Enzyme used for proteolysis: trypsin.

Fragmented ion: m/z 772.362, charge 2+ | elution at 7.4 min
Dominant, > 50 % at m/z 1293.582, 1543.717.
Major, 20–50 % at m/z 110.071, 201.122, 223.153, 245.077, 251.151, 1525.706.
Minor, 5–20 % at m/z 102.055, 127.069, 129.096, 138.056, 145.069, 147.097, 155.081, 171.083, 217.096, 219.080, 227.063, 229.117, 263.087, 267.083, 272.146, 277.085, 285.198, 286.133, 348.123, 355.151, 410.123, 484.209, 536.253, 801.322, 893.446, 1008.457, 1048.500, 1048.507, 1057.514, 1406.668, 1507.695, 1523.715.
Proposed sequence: HLGNNDGYNLSSPR (0.75)
Measured neutral mass: 1542.709 Da
Fragment assignments:
immonium H: 110.071
a2: 223.153
b2: 251.151
b9-H2O 2+: 484.209
b5: 536.253
y8: 893.446
y9: 1008.457
y12: 1293.582
y13: 1406.668
precursor: 1543.717